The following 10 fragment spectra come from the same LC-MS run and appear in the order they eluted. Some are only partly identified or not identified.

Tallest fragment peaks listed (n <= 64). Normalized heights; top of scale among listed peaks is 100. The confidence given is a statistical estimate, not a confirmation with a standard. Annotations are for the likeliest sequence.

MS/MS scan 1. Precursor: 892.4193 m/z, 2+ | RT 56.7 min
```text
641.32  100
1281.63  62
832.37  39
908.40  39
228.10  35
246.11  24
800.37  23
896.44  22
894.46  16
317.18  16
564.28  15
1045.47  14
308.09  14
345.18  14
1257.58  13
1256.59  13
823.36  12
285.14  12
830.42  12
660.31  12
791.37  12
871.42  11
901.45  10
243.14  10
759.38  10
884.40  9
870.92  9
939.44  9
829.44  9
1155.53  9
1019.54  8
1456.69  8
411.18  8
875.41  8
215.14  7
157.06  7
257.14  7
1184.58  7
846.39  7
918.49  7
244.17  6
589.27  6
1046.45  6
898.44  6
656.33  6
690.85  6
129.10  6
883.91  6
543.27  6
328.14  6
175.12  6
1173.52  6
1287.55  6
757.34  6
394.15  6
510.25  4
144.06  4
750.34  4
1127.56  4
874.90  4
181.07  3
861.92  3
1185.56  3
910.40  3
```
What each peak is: y1-H2O = 129.10, b1 = 181.07, b2 = 328.14, b3-H2O = 411.18, b4-H2O = 510.25, y4 = 543.27, p-NH3++ = 883.91, p-NH3++ isotope = 884.40, y8 = 896.44, y11 = 1155.53, y12 = 1256.59, y14 = 1456.69
Interpretation: [+43.0058]-HFTVTGSDGPAQC[+57.0215]HVK
Match probability: 35%
Close rivals: something unlisted, 65%

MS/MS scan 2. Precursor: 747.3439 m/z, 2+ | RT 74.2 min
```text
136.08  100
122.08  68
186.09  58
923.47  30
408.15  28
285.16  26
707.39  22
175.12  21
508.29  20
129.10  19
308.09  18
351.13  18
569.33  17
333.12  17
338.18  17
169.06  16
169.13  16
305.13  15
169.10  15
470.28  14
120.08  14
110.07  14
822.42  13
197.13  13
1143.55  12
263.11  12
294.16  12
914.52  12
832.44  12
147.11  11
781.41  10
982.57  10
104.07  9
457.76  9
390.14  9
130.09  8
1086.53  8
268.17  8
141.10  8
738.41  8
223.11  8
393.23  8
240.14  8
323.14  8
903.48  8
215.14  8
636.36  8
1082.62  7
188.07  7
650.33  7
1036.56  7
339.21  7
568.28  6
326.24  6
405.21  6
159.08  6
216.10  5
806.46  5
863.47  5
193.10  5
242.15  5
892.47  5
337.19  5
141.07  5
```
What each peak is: immonium Y = 136.08, y1 = 175.12, b2 = 188.07, a3 = 323.14, b3-H2O = 333.12, y2 = 338.18, b3 = 351.13, b4-H2O = 390.14, b4 = 408.15, y4 = 508.29, y5 = 636.36, y6 = 707.39, y7 = 822.42, y8 = 923.47, y9 = 1086.53, y10 = 1143.55
Interpretation: [+43.0058]-GSYGYTDAQGLYR
Match probability: 85%
Close rivals: something unlisted, 15%
From protein: Cuticle protein, putative (IscW_ISCW016309, B7P5Q4)
Order taken from the database: G1-S2, G10-L11

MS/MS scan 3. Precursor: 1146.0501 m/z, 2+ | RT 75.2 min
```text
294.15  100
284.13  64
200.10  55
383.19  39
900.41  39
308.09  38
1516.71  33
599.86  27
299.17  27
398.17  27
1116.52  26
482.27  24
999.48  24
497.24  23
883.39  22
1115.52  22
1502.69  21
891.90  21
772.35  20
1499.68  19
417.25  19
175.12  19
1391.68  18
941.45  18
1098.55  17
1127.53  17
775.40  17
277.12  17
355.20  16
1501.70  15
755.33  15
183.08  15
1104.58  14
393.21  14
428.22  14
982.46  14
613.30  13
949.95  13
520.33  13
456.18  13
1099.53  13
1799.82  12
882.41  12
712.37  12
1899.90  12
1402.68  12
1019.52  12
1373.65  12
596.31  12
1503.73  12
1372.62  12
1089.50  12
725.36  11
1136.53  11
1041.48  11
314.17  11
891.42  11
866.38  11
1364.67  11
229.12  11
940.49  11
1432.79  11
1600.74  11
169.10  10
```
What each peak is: int PA = 169.10, b2-NH3 = 183.08, b2 = 200.10, int VE = 229.12, y2-NH3 = 277.12, int PAD = 284.13, y2 = 294.15, b3 = 299.17, int DVV = 314.17, int PADV = 383.19, y3 = 393.21, int NPAD = 398.17, b4 = 428.22, int PADVV = 482.27, b7-NH3 = 755.33, b7 = 772.35, y7 = 775.40, b8-H2O = 882.41, b8-NH3 = 883.39, b17-NH3++ = 891.90, b8 = 900.41, b18++ = 949.95, b19++ = 999.48, y10 = 1104.58, y13 = 1391.68, b14-NH3 = 1499.68, b14 = 1516.71, b17 = 1799.82
Interpretation: AQVETNEQGTESKNPADVVFQ
Match probability: 99%
Close rivals: -
From protein: Cuticular protein, putative (IscW_ISCW024407, B7PPI1)
Specificity: one end was not made by the enzyme
Order taken from the database: A1-Q2, T5-E7, G9-E11, S12-N14, P15-D17, F20-Q21

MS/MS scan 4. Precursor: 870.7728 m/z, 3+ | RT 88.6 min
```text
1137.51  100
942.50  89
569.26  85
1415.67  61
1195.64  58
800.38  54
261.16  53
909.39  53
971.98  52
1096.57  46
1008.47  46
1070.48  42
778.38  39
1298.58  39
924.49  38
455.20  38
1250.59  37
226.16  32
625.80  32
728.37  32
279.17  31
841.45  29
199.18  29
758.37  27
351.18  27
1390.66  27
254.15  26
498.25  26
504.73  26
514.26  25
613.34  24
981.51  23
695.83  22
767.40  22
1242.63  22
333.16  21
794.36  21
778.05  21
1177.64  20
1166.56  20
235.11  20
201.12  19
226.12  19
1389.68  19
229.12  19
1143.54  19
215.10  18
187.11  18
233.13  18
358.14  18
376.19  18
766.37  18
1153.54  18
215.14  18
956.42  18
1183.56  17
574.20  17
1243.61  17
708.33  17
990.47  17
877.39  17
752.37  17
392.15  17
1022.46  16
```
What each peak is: a2 = 187.11, b2 = 215.10, int PGV = 254.15, y2 = 279.17, b5 = 514.26, b6 = 613.34, y12++ = 708.33, b14++ = 728.37, b8 = 841.45, b9-H2O = 924.49, b9 = 942.50, y18-H2O++ = 990.47, b11 = 1096.57, b22++ = 1166.56, b12-H2O = 1177.64, b12 = 1195.64, y12 = 1415.67
Interpretation: VDGNKVDLTPGVPYSHTAHDVELF
Match probability: 90%
Close rivals: -
From protein: Putative vitellogenin-2 (A0A4D5RGL4)
Specificity: one end was not made by the enzyme
Order taken from the database: V1-D2, G3-K5, D7-L8, P10-G11, P13-Y14, S15-E22, L23-F24

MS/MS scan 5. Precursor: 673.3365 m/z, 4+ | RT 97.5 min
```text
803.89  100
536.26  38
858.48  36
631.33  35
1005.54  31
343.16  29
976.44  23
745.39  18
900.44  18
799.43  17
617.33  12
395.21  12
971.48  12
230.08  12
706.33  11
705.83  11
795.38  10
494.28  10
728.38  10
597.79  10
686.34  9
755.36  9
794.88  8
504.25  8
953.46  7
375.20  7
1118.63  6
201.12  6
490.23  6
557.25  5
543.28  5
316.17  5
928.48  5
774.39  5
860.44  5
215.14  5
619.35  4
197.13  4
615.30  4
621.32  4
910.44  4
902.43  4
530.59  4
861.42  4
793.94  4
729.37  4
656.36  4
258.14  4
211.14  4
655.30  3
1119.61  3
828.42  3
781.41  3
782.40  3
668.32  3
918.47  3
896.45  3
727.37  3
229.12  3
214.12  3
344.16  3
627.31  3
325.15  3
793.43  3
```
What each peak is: int PV = 197.13, int VT = 201.12, int LP = 211.14, a2 = 258.14, y5++ = 316.17, y3 = 395.21, y4 = 494.28, y13+++ = 536.26, b4 = 543.28, y9++ = 597.79, y5 = 631.33, y10++ = 655.30, b5 = 656.36, y11++ = 705.83, y11++ isotope = 706.33, y12++ = 755.36, y13-H2O++ = 794.88, y13-NH3++ = 795.38, y13++ = 803.89, y14++ = 860.44, b7 = 900.44, y16++ = 953.46, b8 = 971.48
Interpretation: [+43.0058]-ELKEIEDALPVTDREYDHVYGR
Match probability: 40%
Close rivals: ELK[+43.0058]EIEDALPVTDREYDHVYGR, 40%; something unlisted, 20%
The site of the modification is ambiguous.

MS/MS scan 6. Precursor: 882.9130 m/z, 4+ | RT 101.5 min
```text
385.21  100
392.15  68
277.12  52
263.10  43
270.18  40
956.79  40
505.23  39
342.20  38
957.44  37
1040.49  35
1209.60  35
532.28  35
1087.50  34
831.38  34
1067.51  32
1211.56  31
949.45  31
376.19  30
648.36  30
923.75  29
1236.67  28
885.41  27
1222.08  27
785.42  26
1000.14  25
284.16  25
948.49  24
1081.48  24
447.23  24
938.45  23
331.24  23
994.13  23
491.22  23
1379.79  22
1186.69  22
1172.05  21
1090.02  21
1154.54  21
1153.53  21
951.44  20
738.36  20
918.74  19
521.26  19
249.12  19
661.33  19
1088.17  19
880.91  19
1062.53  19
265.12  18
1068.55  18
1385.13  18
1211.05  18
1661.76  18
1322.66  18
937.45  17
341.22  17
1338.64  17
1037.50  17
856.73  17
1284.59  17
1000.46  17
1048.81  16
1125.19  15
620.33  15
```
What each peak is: int FE-CO = 249.12, int DF = 263.10, b2 = 270.18, int FE = 277.12, y3 = 331.24, int IDF = 376.19, b3 = 385.21, int DFE = 392.15, int DFEV = 491.22, int IDFE = 505.23, b4 = 532.28, y6 = 648.36, b5 = 661.33, y12++ = 738.36, y7 = 785.42, y14++ = 831.38, y15++ = 880.91, y23+++ = 885.41, y24+++ = 923.75, y8 = 948.49, y16++ = 949.45, y25+++ = 956.79, y27+++ = 1048.81, y9 = 1062.53, y18++ = 1067.51, b19-NH3++ = 1087.50, y20++ = 1153.53, y10 = 1209.60, y11 = 1338.64, y24++ = 1385.13, y14 = 1661.76
Interpretation: [+43.0058]-IIDFEVDSFNGDHVHVGEHEFNYHSTEALK
Match probability: 75%
Close rivals: something unlisted, 25%

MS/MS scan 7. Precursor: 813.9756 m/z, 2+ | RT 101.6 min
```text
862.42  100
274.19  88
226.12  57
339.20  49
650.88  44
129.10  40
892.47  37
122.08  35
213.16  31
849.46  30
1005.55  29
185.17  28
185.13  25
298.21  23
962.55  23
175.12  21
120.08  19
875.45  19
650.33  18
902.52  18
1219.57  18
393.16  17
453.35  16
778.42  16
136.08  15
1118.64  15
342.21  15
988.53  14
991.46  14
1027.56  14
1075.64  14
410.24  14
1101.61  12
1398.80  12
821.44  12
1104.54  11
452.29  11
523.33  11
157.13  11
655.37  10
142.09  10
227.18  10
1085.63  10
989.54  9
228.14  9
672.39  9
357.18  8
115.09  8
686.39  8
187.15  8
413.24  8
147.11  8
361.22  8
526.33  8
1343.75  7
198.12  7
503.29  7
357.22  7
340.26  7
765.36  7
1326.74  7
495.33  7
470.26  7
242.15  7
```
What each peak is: immonium F = 120.08, y1 = 175.12, a2 = 185.17, b2 = 213.16, y2 = 274.19, int LIA = 298.21, int PQL = 339.20, int IAPQ = 410.24, int PQLI = 452.29, y8++ = 503.29, int PQLIA = 523.33, y5 = 650.33, y11++ = 672.39, y6 = 821.44, y7-NH3 = 875.45, y7 = 892.47, y8-NH3 = 988.53, y8 = 1005.55, y9-NH3 = 1101.61, y9 = 1118.64, y11-NH3 = 1326.74, y11 = 1343.75
Interpretation: VIAPQLIAK[+43.0058]NFDVR
Match probability: 90%
Close rivals: -
Order taken from the database: V1-I2, P4-Q5, N10-D12

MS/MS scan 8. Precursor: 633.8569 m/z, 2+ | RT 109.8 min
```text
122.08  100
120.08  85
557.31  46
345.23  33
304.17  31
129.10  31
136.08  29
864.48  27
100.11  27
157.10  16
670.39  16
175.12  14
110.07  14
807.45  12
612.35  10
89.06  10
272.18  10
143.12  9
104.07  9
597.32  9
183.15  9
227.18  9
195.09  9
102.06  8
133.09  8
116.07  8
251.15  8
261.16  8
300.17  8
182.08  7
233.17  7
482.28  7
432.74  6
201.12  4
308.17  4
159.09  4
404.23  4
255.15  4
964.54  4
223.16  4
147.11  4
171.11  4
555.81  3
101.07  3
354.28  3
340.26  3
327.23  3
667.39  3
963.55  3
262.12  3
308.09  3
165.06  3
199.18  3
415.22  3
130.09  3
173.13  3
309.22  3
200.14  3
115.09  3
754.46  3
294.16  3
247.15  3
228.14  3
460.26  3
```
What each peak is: immonium H = 110.07, immonium F = 120.08, a1 = 129.10, int GL-CO = 143.12, b1 = 157.10, int GL = 171.11, y1 = 175.12, int GH = 195.09, int HL-CO = 223.16, int FV = 247.15, int HL = 251.15, int VGH = 294.16, b2 = 304.17, int GHL = 308.17, y3 = 345.23, b7++ = 404.23, y8++ = 432.74, b4 = 460.26, y9++ = 482.28, y10++ = 555.81, y5 = 557.31, b5 = 597.32, y6 = 670.39, b7 = 807.45, y8 = 864.48, y9 = 963.55
Interpretation: [+43.0058]-LFVGHLPDGLR
Match probability: 90%
Close rivals: -
Order taken from the database: G9-L10

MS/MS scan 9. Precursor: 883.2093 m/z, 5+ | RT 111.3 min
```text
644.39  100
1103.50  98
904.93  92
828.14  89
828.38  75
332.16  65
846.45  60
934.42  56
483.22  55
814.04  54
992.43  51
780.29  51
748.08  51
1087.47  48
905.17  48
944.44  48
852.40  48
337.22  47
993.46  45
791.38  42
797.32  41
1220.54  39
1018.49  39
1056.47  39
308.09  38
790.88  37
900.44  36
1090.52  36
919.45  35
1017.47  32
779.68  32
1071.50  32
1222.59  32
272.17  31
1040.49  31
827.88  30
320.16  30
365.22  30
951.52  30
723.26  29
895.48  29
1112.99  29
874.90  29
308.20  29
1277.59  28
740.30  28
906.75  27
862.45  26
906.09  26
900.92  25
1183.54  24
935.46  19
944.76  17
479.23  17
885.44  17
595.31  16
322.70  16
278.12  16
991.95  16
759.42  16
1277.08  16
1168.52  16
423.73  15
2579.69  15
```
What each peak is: int PPI = 308.20, y6++ = 322.70, int PYA = 332.16, int GPPI = 365.22, y8++ = 423.73, int PYAF = 479.23, y6 = 644.39, b6-NH3 = 723.26, b6 = 740.30, y7 = 759.42, b7-NH3 = 780.29, b7 = 797.32, y23+++ = 814.04, y8 = 846.45, y25+++ = 906.09, y18++ = 934.42, y9-NH3 = 944.44, y19++ = 991.95, b27+++ = 1017.47, y10 = 1018.49, y20++ = 1056.47, b10-NH3 = 1087.47, y30+++ = 1103.50, y21++ = 1112.99, y22-NH3++ = 1168.52, b11-H2O = 1183.54, y23++ = 1220.54, y24++ = 1277.08
Interpretation: GFEENYGPPIPYAFNYLSQLEDGSHSHEQSGDSN[+0.9840]GRVQGK
Match probability: 90%
Close rivals: -
From protein: Cuticular protein, putative (IscW_ISCW008453, B7PRE3)
Order taken from the database: G1-Y6, P8-I10, P11-N15, S18-Q19, G23-H27, E28-S30, G31-D32, G35-K40

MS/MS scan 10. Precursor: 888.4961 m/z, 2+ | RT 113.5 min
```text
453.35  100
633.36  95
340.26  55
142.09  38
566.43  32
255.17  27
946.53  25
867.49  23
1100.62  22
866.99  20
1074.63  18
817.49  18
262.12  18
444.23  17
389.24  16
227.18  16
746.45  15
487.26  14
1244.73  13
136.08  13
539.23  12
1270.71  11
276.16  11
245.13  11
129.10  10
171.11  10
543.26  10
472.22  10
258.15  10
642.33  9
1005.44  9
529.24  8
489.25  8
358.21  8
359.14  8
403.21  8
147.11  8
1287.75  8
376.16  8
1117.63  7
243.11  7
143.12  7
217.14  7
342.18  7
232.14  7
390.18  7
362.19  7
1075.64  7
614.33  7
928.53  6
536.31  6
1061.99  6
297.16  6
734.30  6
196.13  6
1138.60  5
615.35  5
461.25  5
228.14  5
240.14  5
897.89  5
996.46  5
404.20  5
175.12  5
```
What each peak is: y1-H2O = 129.10, a2 = 143.12, y1 = 147.11, b2 = 171.11, b3 = 228.14, int AGN = 243.11, y2-H2O = 258.15, y2 = 276.16, b4 = 342.18, int LPF = 358.21, int GNFG = 376.16, y3 = 389.24, int AGNF = 390.18, a5 = 461.25, b5-NH3 = 472.22, int PFLE = 487.26, b5 = 489.25, b6-NH3 = 529.24, y4 = 536.31, y5-H2O = 615.35, y5 = 633.36, b7-NH3 = 642.33, y6 = 746.45, y7 = 817.49, y8 = 946.53, y9 = 1117.63, y11-NH3 = 1270.71, y11 = 1287.75
Interpretation: VAGNFGLK[+43.0058]EALPFLEK
Match probability: 90%
Close rivals: -
Order taken from the database: V1-A2, G6-L7

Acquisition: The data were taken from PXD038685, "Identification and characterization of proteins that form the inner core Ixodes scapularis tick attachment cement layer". Species listed for the study: Ixodes scapularis and Oryctolagus cuniculus. The study identifies proteins forming the inner core layer of Ixodes scapularis attachment cement, aiming to find targets whose disruption would prevent tick feeding. Cement was isolated by laser-capture microdissection from cryosections of rabbit skin biopsies at sites where adult female ticks had been attached for 6 h or 24 h, and proteins were identified by LC-MS/MS, with unfed tick mouthparts used for comparison. Recorded for this sample: extract: urea protein extract, trypsin digest. Peptides were generated by digestion with trypsin. These spectra were measured on Q Exactive HF.